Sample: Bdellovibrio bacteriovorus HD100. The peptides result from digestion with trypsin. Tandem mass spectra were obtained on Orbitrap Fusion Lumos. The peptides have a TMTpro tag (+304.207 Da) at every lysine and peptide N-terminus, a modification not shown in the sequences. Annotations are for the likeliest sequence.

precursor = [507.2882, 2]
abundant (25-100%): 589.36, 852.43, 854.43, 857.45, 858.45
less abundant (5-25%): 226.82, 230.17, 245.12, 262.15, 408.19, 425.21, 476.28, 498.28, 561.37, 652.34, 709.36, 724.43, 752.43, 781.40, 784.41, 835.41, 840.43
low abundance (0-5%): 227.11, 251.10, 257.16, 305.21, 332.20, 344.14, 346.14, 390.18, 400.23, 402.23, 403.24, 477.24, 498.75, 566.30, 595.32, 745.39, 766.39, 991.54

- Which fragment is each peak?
  y2 +SR 262.15
y3 +Y 425.21
y5 +GI 595.32
y6 +G 652.34
b3 +GGG 476.28
b4 +I 589.36
b5 +Y 752.43
y2-17 245.12
y3-17 408.19
a4 561.37
a5 724.43
parent-18^2+ 498.28
whole tag 305.21

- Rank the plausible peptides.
  GGGIYSR
Match confidence: secure